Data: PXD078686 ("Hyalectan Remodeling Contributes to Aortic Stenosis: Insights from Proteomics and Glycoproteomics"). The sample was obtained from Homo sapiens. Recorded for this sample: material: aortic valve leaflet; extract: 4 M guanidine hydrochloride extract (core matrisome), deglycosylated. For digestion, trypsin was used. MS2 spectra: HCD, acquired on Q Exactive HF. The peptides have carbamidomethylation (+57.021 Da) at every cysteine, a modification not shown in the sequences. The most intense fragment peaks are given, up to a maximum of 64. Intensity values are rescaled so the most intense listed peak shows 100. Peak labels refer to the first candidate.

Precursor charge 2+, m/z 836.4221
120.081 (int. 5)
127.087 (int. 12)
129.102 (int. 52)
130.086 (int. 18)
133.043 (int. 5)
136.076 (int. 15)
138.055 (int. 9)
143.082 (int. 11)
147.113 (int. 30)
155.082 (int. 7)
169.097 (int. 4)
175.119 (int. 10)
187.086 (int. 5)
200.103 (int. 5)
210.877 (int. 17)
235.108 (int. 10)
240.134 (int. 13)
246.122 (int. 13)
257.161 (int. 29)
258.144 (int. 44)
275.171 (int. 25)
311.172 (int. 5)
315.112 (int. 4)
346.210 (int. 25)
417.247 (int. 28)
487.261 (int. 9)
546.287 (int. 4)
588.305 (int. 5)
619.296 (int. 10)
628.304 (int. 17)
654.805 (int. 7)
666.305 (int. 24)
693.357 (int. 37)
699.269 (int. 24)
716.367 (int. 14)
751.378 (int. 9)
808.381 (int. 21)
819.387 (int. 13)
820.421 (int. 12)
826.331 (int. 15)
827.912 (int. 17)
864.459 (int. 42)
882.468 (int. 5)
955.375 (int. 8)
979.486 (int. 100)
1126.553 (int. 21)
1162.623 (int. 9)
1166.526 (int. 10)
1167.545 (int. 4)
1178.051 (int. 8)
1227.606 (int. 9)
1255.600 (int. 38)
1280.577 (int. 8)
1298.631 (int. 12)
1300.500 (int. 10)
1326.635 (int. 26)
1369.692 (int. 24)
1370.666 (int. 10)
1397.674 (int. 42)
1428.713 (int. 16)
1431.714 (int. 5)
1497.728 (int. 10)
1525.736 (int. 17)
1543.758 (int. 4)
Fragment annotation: 120.081 (immonium F), 129.102 (y1-18), 130.086 (y1-17), 136.076 (immonium Y), 143.082 (b2), 147.113 (y1), 200.103 (AQ internal), 257.161 (y2-18), 258.144 (y2-17), 275.171 (y2), 346.210 (y3), 417.247 (y4), 487.261 (b5), 546.287 (y5), 619.296 (b11-18(2+)), 628.304 (b11(2+)), 693.357 (y6), 751.378 (b7), 808.381 (y7), 827.912 (precursor-17(2+)), 864.459 (b8), 979.486 (b9), 1126.553 (b10), 1227.606 (a11), 1255.600 (b11), 1298.631 (a12), 1326.635 (b12), 1397.674 (b13), 1428.713 (y12), 1497.728 (a14), 1525.736 (b14)
Plausible peptides:
* AATSRYTLN(deam)FEAAQK [near certain]
PTMs: deamidation on N9; Formula: C73H114N20O25; Theoretical neutral mass: 1670.8264 Da; Precursor mass error: +1.9 ppm; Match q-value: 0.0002; Protein: Versican core protein (VCAN, P13611); Position in protein: 156-170; Protein's organism: Homo sapiens; Order not fixed by the main ion series: S4-R5, Y6-T7